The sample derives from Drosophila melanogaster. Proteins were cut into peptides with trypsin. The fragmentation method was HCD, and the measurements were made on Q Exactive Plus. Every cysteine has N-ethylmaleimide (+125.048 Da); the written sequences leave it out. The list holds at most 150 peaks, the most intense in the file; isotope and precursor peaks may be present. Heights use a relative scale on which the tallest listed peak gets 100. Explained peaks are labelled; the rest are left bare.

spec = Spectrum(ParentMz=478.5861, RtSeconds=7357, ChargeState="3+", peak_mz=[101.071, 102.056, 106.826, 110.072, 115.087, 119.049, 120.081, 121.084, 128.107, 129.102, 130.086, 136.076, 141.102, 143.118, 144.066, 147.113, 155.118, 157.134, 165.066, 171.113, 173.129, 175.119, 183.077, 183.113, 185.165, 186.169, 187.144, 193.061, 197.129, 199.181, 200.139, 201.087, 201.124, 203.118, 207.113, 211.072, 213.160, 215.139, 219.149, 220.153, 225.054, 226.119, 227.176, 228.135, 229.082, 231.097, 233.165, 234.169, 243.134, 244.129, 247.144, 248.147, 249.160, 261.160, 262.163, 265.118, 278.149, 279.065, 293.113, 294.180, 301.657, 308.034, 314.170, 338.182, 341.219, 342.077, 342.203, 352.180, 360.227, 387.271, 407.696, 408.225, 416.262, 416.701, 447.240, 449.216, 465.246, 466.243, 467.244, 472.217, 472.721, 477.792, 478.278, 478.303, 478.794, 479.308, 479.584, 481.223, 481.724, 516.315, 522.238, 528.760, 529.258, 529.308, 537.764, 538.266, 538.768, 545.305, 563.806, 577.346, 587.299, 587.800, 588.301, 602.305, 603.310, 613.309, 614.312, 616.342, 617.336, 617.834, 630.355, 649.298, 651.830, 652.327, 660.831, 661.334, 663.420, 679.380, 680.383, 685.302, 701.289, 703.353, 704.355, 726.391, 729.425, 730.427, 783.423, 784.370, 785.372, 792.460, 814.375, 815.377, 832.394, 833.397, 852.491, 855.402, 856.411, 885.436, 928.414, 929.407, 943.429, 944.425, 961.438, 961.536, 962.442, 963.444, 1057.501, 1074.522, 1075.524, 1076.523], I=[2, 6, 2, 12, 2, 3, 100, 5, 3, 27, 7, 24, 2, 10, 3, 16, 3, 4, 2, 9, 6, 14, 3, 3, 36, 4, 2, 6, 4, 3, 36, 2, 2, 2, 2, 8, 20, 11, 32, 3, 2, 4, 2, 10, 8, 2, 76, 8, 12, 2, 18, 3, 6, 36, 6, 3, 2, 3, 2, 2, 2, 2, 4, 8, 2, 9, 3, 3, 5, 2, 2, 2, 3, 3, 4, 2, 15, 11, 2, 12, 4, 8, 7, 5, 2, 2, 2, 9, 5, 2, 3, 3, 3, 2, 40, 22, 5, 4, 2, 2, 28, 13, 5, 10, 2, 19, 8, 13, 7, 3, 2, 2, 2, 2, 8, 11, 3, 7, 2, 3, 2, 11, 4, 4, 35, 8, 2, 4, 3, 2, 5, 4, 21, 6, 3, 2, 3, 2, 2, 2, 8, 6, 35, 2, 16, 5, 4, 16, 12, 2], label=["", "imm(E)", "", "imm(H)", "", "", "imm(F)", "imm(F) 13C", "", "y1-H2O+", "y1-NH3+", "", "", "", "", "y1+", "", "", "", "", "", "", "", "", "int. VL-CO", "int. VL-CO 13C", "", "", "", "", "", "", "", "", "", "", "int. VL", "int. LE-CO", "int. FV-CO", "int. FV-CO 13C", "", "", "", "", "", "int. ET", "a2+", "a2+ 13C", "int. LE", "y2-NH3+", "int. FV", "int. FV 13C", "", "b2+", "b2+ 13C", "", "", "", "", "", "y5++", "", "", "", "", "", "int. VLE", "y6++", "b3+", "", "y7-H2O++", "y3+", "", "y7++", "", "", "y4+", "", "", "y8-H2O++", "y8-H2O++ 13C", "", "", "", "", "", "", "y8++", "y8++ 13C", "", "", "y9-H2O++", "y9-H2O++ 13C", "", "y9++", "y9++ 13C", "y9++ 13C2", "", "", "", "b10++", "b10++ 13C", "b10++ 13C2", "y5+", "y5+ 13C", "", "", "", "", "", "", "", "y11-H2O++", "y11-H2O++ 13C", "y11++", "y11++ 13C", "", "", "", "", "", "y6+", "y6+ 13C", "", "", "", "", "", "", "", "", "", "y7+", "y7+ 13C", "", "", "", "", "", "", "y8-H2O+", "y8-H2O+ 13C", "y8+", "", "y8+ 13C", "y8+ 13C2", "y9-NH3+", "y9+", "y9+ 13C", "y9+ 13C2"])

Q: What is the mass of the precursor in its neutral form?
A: That works out to 1432.736 Da: (m/z − 1.00728) × 3.

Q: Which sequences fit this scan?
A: IFVLEETHGFNK
Confidence: 99%
Competing matches: none found

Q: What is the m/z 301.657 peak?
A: The peak at m/z 301.657 is y5++: the last 5 residues (HGFNK), charge 2+.

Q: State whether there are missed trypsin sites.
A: No.

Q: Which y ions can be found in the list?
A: y1, y3, y4, y5, y6, y7, y8, y9 and y11.

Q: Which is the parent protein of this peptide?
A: CAAX prenyl protease (ste24a, Q7K172), residues 137 to 148.